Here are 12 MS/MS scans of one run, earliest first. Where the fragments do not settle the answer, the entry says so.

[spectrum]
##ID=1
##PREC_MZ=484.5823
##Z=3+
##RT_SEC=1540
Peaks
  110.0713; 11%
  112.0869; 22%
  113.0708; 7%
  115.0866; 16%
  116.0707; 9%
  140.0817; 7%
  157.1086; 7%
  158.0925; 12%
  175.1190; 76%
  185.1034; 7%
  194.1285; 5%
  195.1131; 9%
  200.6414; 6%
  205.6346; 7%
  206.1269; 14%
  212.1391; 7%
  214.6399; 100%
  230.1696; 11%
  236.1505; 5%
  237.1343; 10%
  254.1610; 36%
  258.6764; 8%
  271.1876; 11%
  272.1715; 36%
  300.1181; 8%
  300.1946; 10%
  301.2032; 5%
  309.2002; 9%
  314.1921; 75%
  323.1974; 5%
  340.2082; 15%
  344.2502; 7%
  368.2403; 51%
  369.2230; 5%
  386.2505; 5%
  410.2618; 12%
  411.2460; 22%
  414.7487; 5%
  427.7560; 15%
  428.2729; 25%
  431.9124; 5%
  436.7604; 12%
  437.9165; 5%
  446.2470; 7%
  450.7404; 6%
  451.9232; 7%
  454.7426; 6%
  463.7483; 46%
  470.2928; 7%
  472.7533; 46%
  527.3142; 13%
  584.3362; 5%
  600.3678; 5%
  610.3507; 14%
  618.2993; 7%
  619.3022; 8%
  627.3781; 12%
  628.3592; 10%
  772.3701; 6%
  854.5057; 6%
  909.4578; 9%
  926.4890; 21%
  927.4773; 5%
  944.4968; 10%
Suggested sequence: [+229.1629]-RTGTPS[+79.9663]DPRR (50%) / [+229.1629]-RTGT[+79.9663]PSDPRR (40%)
The doubt is over which residue is modified.
Identified fragments (first sequence):
112.09 imm(R-NH3)
157.11 y(1)-H2O
158.09 y(1)-NH3
175.12 y(1)
206.13 y(3)-NH3 2+
214.64 y(3) 2+
230.17 whole tag
254.16 int(PR)
314.19 y(2)-NH3
323.20 b(4) 2+
410.26 y(3)-H2O
411.25 y(3)-NH3
428.27 y(3)
451.92 precursor-H3PO4 3+
463.75 b(7)-H3PO4 2+
470.29 b(2)-NH3
527.31 b(3)-NH3
627.38 b(4)-H2O
628.36 b(4)-NH3
926.49 b(7)-H3PO4

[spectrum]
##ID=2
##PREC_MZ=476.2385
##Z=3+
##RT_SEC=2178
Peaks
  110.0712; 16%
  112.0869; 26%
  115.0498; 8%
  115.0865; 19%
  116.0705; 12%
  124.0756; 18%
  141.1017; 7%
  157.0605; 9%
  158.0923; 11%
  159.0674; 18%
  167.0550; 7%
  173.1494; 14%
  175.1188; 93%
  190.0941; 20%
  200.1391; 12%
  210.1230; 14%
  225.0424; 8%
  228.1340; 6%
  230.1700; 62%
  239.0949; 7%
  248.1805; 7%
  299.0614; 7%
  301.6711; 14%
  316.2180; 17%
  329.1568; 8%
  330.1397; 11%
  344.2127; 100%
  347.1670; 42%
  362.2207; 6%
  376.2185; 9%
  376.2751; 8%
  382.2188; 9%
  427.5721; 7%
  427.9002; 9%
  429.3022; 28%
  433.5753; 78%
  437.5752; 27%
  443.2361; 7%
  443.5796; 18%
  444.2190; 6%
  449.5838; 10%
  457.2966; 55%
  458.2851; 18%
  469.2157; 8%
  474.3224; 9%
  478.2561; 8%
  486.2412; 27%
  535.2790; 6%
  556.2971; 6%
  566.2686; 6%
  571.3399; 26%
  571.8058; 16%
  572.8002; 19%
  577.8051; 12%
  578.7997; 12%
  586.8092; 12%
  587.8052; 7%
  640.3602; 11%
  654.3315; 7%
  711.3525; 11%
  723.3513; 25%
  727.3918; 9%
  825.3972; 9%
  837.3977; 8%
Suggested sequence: [+229.1629]-NLNSS[+79.9663]VRGDR (55%) / [+229.1629]-NLNS[+79.9663]SVRGDR (40%)
The doubt is over which residue is modified.
Identified fragments (first sequence):
112.09 imm(R-NH3)
158.09 y(1)-NH3
175.12 y(1)
200.14 int(LN-CO)
228.13 int(LN)
230.17 whole tag
301.67 y(5) 2+
316.22 a(1)
329.16 y(3)-H2O
330.14 y(3)-NH3
344.21 b(1)
347.17 y(3)
429.30 a(2)
443.58 precursor-H3PO4 3+
457.30 b(2)
486.24 y(4)-NH3
571.34 b(3)
577.81 b(9)-H3PO4 2+
640.36 b(4)-H2O
727.39 b(5)-H3PO4

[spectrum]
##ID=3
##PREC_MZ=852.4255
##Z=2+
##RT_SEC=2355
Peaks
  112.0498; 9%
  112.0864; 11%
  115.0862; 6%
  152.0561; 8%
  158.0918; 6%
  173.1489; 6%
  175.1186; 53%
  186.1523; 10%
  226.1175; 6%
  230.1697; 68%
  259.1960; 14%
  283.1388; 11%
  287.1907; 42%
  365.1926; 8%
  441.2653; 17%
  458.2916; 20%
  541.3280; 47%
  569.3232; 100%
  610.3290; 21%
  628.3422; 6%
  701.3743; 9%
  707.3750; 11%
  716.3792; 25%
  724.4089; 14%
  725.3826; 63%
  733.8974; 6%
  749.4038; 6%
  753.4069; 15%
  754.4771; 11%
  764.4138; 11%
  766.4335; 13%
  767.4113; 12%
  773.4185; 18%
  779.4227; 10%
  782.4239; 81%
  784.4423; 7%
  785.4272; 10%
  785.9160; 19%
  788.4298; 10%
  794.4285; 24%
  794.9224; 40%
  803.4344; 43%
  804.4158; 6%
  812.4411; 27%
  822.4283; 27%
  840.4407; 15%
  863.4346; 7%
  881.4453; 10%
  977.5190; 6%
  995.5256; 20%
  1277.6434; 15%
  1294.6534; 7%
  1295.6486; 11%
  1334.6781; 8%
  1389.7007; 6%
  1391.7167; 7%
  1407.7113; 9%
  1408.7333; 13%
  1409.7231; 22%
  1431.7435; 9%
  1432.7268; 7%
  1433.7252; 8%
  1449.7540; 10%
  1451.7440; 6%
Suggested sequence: [+229.1629]-GPGQPSS[+79.9663]PQRLDR (98%)
PTMs: a TMT 6/10/11-plex tag on the N-terminus and phosphorylation on S7; Calculated mass: 1702.8355 Da; Explained intensity: 46%; Bond coverage: 6 of 12; Residues the ladder does not order: P2-G3, P5-S6, P8-D12
Identified fragments:
112.09 imm(R-NH3)
158.09 y(1)-NH3
175.12 y(1)
230.17 whole tag
259.20 a(1)
283.14 int(PGQ)
287.19 b(1)
441.27 b(3)
541.33 a(4)
569.32 b(4)
610.33 int(PQRLD)
716.38 b(12)-H3PO4 2+
753.41 b(6)
766.43 y(6)-H2O
767.41 y(6)-NH3
784.44 y(6)
803.43 precursor-H3PO4 2+
822.43 b(7)-H3PO4
1431.74 b(12)-H3PO4

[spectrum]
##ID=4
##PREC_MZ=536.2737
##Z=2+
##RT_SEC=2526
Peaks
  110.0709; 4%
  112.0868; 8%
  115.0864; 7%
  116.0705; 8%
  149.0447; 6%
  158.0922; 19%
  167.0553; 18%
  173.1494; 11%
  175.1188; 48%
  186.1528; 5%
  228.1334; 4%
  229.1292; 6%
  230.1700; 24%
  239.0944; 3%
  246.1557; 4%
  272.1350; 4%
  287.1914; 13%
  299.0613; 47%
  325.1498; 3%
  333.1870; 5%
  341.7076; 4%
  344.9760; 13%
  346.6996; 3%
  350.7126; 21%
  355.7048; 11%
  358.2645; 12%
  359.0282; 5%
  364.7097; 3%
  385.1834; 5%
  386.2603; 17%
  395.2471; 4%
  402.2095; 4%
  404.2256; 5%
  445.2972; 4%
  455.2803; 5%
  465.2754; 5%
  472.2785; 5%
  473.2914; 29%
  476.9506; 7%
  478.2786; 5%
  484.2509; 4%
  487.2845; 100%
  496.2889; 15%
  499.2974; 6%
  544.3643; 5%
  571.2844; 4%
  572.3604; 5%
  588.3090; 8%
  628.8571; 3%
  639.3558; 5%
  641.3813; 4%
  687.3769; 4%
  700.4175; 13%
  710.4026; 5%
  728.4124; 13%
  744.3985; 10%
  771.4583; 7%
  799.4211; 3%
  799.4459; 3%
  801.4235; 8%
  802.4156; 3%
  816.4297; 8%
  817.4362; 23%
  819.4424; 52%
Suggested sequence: [+229.1629]-GVSVS[+79.9663]SAR (99%)
PTMs: a TMT 6/10/11-plex tag on the N-terminus and phosphorylation on S5; Calculated mass: 1070.5324 Da; Explained intensity: 47%; Bond coverage: 7 of 7; Residues the ladder does not order: none
Identified fragments:
112.09 imm(R-NH3)
158.09 y(1)-NH3
175.12 y(1)
229.13 y(2)-NH3
230.17 whole tag
246.16 y(2)
287.19 b(1)
333.19 y(3)
358.26 a(2)
386.26 b(2)
402.21 y(4)-H3PO4
445.30 a(3)
455.28 b(3)-H2O
473.29 b(3)
487.28 precursor-H3PO4 2+
544.36 a(4)
572.36 b(4)
588.31 y(6)-H3PO4
641.38 b(5)-H3PO4
687.38 y(7)-H3PO4
728.41 b(6)-H3PO4
799.45 b(7)-H3PO4

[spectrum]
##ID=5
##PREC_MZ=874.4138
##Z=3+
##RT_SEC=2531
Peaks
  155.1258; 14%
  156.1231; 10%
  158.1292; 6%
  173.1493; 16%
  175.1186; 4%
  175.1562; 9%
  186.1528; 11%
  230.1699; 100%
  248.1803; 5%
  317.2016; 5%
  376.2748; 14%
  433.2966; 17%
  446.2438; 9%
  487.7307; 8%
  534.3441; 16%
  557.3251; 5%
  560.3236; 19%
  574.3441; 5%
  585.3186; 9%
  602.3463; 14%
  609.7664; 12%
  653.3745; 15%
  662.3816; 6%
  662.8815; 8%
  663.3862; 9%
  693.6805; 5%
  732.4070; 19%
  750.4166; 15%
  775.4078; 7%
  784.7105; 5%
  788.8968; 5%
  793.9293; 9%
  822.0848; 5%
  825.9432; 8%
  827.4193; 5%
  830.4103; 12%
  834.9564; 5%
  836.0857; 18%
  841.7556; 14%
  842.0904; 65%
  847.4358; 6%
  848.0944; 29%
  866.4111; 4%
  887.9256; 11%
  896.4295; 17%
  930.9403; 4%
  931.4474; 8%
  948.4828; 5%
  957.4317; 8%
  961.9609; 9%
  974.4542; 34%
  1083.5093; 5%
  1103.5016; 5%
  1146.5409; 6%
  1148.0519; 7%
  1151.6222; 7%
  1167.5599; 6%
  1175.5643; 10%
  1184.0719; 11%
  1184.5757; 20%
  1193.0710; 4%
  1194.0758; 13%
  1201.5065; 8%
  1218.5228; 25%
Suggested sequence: [+229.1629]-SERPC[+57.0215]DEDK[+229.1629]TDS[+79.9663]ETGK[+229.1629] (95%)
PTMs: a TMT 6/10/11-plex tag on the N-terminus, carbamidomethylation on C5, a TMT 6/10/11-plex tag on K9, phosphorylation on S12 and a TMT 6/10/11-plex tag on K16; Calculated mass: 2620.2296 Da; Explained intensity: 52%; Bond coverage: 11 of 15; Residues the ladder does not order: P4-D6, K9-D11
Identified fragments:
230.17 whole tag
317.20 b(1)
376.27 y(1)
433.30 y(2)
446.24 b(2)
487.73 b(6) 2+
534.34 y(3)
574.34 a(3)
585.32 b(3)-NH3
602.35 b(3)
609.77 b(8) 2+
653.37 y(8)-H3PO4 2+
663.39 y(4)
732.41 y(5)-H3PO4
775.41 y(10)-H3PO4 2+
830.41 b(10)-NH3 2+
841.76 precursor-H3PO4 3+
847.44 y(6)-H3PO4
887.93 b(11)-NH3 2+
896.43 b(11) 2+
930.94 b(12)-H3PO4 2+
931.45 b(12)-H3PO4 2+ M+1
948.48 y(7)-H3PO4
957.43 b(6)-NH3
974.45 b(6)
1103.50 b(7)
1201.51 b(8)-NH3
1218.52 b(8)

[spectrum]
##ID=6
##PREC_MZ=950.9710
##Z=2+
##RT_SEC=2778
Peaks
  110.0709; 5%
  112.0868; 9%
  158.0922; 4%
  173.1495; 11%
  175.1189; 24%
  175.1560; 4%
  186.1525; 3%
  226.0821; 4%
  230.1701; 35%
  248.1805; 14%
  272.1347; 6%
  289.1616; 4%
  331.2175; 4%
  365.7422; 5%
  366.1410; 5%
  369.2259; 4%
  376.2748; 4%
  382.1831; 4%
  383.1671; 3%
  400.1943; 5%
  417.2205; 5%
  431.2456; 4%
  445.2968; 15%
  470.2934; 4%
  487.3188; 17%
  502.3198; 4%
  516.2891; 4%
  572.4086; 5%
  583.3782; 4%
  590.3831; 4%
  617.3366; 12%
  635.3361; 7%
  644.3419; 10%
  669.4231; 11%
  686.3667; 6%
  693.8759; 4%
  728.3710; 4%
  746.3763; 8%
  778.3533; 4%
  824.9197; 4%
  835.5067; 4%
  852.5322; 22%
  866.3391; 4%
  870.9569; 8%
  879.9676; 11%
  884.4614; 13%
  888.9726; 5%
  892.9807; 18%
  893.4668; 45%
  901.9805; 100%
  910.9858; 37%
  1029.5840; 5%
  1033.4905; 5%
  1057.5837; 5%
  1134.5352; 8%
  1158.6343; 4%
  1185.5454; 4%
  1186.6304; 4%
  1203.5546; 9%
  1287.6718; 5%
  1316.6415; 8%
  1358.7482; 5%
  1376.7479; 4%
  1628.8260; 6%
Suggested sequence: [+229.1629]-TRLS[+79.9663]TASEETVQNR (95%)
PTMs: a TMT 6/10/11-plex tag on the N-terminus and phosphorylation on S4; Calculated mass: 1899.9254 Da; Explained intensity: 51%; Bond coverage: 10 of 13; Residues the ladder does not order: L3-S4, A6-E8
Identified fragments:
112.09 imm(R-NH3)
158.09 y(1)-NH3
175.12 y(1)
230.17 whole tag
272.13 y(2)-NH3
289.16 y(2)
331.22 b(1)
400.19 y(3)-NH3
417.22 y(3)
470.29 b(2)-NH3
487.32 b(2)
516.29 y(4)
572.41 a(3)
583.38 b(3)-NH3
617.34 y(5)
644.34 b(10)-H3PO4 2+
669.42 b(4)-H3PO4
693.88 b(11)-H3PO4 2+
728.37 y(6)-H2O
746.38 y(6)
901.98 precursor-H3PO4 2+
1033.49 y(9)
1057.58 b(8)-H3PO4
1134.54 y(10)
1186.63 b(9)-H3PO4
1203.55 y(11)-H3PO4
1287.67 b(10)-H3PO4
1316.64 y(12)-H3PO4

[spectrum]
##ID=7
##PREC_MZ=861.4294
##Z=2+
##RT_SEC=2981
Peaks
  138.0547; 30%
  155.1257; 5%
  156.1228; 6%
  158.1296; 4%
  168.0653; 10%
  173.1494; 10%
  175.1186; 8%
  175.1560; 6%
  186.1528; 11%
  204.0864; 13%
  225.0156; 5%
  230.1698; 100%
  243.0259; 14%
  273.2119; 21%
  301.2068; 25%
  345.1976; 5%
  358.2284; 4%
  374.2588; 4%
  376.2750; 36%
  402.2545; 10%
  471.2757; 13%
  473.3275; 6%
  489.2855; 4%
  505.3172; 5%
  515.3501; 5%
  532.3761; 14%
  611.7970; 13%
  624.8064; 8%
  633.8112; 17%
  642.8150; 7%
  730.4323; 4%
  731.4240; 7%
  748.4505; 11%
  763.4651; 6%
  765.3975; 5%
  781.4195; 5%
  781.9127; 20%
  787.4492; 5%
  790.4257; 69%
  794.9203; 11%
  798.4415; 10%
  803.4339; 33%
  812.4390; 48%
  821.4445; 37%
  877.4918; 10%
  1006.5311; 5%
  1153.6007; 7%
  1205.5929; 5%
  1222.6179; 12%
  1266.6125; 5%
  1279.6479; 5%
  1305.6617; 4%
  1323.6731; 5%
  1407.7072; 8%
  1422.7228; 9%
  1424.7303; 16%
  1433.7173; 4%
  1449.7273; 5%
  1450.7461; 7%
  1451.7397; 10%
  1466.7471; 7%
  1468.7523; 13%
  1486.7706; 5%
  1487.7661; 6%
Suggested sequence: [+229.1629]-ATS[+79.9663]FEESERK[+229.1629] (98%)
PTMs: a TMT 6/10/11-plex tag on the N-terminus, phosphorylation on S3 and a TMT 6/10/11-plex tag on K10; Calculated mass: 1720.8439 Da; Explained intensity: 41%; Bond coverage: 8 of 9; Residues the ladder does not order: S7-E8
Identified fragments:
230.17 whole tag
273.21 a(1)
301.21 b(1)
374.26 a(2)
376.28 y(1)
402.25 b(2)
471.28 b(3)-H3PO4
515.35 y(2)-NH3
532.38 y(2)
624.81 b(9)-H3PO4 2+
730.43 y(4)-H2O
731.42 y(4)-NH3
748.45 y(4)
812.44 precursor-H3PO4 2+
877.49 y(5)
1006.53 y(6)
1153.60 y(7)
1222.62 y(8)-H3PO4
1323.67 y(9)-H3PO4

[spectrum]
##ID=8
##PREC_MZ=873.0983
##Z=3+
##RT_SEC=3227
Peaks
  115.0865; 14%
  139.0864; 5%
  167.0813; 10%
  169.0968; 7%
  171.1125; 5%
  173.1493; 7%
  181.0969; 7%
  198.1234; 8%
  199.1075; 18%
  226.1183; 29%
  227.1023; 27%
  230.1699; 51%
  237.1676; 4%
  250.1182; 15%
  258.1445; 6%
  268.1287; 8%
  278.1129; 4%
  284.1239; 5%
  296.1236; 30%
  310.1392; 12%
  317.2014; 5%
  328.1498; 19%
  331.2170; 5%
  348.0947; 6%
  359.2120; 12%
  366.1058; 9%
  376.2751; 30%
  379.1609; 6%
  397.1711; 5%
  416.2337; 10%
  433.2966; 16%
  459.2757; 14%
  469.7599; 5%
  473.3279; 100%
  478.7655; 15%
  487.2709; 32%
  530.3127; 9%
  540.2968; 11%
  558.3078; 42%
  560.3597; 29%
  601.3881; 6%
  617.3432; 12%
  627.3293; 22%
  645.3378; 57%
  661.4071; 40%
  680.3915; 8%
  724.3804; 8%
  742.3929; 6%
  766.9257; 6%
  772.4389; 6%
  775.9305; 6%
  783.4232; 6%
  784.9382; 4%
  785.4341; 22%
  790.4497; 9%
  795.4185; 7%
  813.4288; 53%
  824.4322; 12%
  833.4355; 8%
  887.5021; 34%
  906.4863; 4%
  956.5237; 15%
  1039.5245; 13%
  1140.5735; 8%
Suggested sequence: [+229.1629]-EGAASPAPETPQPTS[+79.9663]PETSPK[+229.1629] (98%)
PTMs: a TMT 6/10/11-plex tag on the N-terminus, phosphorylation on S15 and a TMT 6/10/11-plex tag on K21; Calculated mass: 2616.2726 Da; Explained intensity: 80%; Bond coverage: 15 of 20; Residues the ladder does not order: P8-E9, P11-S15
Identified fragments:
169.10 int(PA)
171.11 int(TP-CO)
181.10 int(TP-H2O)
198.12 int(PQ-CO)
199.11 int(TP)
226.12 int(PQ)
227.10 int(PE)
230.17 whole tag
237.17 y(2) 2+
310.14 int(PET-H2O)
328.15 int(PET)
331.22 a(1)
348.09 int(PTS[+79.9663]-H2O)
359.21 b(1)
366.11 int(PTS[+79.9663])
376.28 y(1)
416.23 b(2)
459.28 a(3)
473.33 y(2)
478.77 y(7)-H3PO4 2+
487.27 b(3)
530.31 a(4)
540.30 b(4)-H2O
558.31 b(4)
560.36 y(3)
617.34 a(5)
627.33 b(5)-H2O
645.34 b(5)
661.41 y(4)
724.38 b(6)-H2O
742.39 b(6)
772.44 y(5)-H2O
785.43 a(7)
790.45 y(5)
795.42 b(7)-H2O
813.43 b(7)
887.50 y(6)
956.52 y(7)-H3PO4
1039.52 b(9)
1140.57 b(10)

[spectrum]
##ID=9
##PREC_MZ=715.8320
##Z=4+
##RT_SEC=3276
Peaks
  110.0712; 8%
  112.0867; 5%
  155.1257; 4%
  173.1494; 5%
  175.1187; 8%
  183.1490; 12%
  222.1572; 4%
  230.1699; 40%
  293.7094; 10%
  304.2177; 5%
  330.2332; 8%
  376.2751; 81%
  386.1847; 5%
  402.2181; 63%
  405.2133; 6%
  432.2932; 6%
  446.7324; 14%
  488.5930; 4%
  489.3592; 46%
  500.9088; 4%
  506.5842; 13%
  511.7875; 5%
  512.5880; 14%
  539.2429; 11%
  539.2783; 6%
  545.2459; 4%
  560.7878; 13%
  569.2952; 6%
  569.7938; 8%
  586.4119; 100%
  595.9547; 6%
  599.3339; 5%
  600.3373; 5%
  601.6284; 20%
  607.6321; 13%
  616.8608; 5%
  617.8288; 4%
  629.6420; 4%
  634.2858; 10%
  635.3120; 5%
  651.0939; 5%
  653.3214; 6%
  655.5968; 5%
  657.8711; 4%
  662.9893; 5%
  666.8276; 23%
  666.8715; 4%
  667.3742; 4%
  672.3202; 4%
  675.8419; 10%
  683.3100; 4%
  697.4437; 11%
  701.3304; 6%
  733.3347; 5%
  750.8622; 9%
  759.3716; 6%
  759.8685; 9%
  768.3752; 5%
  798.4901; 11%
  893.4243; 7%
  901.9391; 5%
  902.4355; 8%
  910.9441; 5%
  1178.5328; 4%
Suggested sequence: [+229.1629]-GDHNRT[+79.9663]LDRS[+79.9663]GDLGDM[+15.9949]EPLK[+229.1629] (99%)
PTMs: a TMT 6/10/11-plex tag on the N-terminus, phosphorylation on T6, phosphorylation on S10, oxidation on M16 and a TMT 6/10/11-plex tag on K20; Calculated mass: 2859.3029 Da; Explained intensity: 56%; Bond coverage: 7 of 19; Residues the ladder does not order: G1-D2, T6-E17
Identified fragments:
110.07 imm(H)
112.09 imm(R-NH3)
230.17 whole tag
293.71 y(3) 2+
376.28 y(1)
402.22 b(2)
405.21 b(5) 2+
446.73 b(6)-H3PO4 2+
489.36 y(2)
539.28 b(3)
560.79 b(8)-H3PO4 2+
586.41 y(3)
635.31 b(4)-H2O
653.32 b(4)
697.44 y(4)-H2O
798.49 y(5)-CH4SO

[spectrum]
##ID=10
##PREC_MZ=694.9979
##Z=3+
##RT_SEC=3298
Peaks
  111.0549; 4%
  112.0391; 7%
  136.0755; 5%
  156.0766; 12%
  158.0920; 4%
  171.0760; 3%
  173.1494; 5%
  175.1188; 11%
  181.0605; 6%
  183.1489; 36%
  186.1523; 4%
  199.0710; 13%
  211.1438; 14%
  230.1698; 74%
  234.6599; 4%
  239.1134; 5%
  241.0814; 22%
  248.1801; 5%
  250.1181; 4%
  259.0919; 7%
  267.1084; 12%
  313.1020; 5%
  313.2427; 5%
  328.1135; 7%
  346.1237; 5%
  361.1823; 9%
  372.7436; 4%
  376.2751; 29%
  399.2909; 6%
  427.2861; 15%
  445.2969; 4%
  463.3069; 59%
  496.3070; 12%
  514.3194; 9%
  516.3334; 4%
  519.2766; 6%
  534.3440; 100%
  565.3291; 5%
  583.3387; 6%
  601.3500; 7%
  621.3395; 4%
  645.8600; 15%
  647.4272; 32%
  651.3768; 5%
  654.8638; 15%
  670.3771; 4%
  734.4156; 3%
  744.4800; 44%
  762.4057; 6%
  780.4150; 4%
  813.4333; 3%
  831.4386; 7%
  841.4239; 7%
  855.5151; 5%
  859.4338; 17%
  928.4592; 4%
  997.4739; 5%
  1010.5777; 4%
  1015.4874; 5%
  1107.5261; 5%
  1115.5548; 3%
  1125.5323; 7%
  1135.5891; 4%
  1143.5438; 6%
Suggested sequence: [+42.0106]-SESS[+79.9663]SK[+229.1629]SS[+79.9663]QPLASK[+229.1629] (30%) / [+42.0106]-SESS[+79.9663]SK[+229.1629]S[+79.9663]SQPLASK[+229.1629] (25%) / [+42.0106]-SESSS[+79.9663]K[+229.1629]SS[+79.9663]QPLASK[+229.1629] (15%) / [+42.0106]-SESSS[+79.9663]K[+229.1629]S[+79.9663]SQPLASK[+229.1629] (10%)
The doubt is over which residue is modified.
Identified fragments (first sequence):
183.15 int(PL-CO)
211.14 int(PL)
230.17 whole tag
241.08 b(2)-H2O
259.09 b(2)
328.11 b(3)-H2O
346.12 b(3)
372.74 y(5) 2+
376.28 y(1)
445.30 y(2)-H2O
463.31 y(2)
516.33 y(3)-H2O
534.34 y(3)
647.43 y(4)
744.48 y(5)
855.52 y(6)-NH3
859.43 b(6)-H3PO4

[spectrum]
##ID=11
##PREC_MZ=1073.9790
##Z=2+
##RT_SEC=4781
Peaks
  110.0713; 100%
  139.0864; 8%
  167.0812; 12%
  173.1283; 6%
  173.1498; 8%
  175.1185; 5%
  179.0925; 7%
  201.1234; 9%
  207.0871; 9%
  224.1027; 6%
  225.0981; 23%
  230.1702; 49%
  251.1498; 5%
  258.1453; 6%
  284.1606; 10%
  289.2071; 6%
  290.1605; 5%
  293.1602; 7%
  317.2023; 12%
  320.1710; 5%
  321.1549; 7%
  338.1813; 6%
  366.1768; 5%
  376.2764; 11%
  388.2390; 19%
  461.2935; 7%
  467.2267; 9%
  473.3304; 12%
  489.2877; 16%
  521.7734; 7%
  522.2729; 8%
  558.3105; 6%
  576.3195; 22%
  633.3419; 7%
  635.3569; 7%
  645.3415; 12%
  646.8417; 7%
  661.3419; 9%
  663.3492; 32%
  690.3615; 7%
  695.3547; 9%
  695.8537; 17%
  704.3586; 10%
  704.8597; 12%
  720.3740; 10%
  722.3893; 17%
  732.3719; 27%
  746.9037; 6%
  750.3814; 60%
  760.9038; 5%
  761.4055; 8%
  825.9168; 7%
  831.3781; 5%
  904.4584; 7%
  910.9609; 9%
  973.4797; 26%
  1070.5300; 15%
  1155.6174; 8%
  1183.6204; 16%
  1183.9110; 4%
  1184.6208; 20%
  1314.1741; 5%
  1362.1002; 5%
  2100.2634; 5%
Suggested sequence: [+229.1629]-SATSSSPGS[+79.9663]PLHSLETS[+79.9663]L (65%) / [+229.1629]-SATSSSPGS[+79.9663]PLHSLET[+79.9663]SL (30%)
The doubt is over which residue is modified.
Identified fragments (first sequence):
110.07 imm(H)
201.12 y(2)-H3PO4
207.09 int(HS-H2O)
225.10 int(HS)
230.17 whole tag
251.15 int(LH)
289.21 a(1)
317.20 b(1)
320.17 int(LHS-H2O)
338.18 int(LHS)
388.24 b(2)
461.29 a(3)
467.23 int(HSLE)
489.29 b(3)
558.31 b(4)-H2O
576.32 b(4)
635.36 a(5)
645.34 b(5)-H2O
663.35 b(5)
704.36 b(13)-H3PO4 2+
704.86 b(13)-H3PO4 2+ M+1
722.39 a(6)
732.37 b(6)-H2O
750.38 b(6)
760.90 b(14)-H3PO4 2+
761.41 b(14)-H3PO4 2+ M+1
831.38 y(16)-H3PO4 2+
904.46 b(8)
973.48 b(9)-H3PO4
1070.53 b(10)-H3PO4
1183.62 b(11)-H3PO4
1184.62 b(11)-H3PO4 M+1

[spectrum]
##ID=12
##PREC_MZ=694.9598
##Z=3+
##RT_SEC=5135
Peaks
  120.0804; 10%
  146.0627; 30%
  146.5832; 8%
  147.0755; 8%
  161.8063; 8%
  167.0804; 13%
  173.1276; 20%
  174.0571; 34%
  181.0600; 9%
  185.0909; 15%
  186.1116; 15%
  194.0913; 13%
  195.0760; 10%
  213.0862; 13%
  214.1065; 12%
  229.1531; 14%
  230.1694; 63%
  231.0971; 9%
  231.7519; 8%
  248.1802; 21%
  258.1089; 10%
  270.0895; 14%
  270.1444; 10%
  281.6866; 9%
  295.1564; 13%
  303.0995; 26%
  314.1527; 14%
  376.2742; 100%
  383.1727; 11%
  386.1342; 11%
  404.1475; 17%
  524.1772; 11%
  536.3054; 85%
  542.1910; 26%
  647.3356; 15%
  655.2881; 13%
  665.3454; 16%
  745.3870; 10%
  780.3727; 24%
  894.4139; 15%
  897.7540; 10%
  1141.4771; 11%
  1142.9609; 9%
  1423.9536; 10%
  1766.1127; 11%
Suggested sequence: [+42.0106]-METSSMLS[+79.9663]SLNDEC[+57.0215]K[+229.1629] (40%) / [+42.0106]-METSSMLSS[+79.9663]LNDEC[+57.0215]K[+229.1629] (30%) / [+42.0106]-METSS[+79.9663]MLSSLNDEC[+57.0215]K[+229.1629] (15%) / [+42.0106]-METS[+79.9663]SMLSSLNDEC[+57.0215]K[+229.1629] (10%)
The doubt is over which residue is modified.
Identified fragments (first sequence):
146.06 a(1)
174.06 b(1)
213.09 int(ET-H2O)
230.17 whole tag
231.10 int(ET)
303.10 b(2)
376.27 y(1)
386.13 b(3)-H2O
404.15 b(3)
536.31 y(2)
647.34 y(3)-H2O
665.35 y(3)
780.37 y(4)
894.41 y(5)

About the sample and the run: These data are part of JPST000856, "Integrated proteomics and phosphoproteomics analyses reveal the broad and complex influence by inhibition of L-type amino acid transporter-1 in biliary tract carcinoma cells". This sample is of Homo sapiens origin. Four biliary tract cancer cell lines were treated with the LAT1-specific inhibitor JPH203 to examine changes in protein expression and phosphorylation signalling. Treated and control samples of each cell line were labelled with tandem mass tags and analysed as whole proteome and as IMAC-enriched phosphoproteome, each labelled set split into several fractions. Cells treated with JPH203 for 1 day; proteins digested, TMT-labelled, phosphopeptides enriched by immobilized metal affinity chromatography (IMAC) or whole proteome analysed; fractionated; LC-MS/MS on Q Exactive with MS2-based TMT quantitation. Recorded for this sample: strain: HuCCT1; material: biliary tract cancer cells; extract: IMAC phosphopeptide enrichment. The protein sample was treated with trypsin for digestion. The instrument was Q Exactive.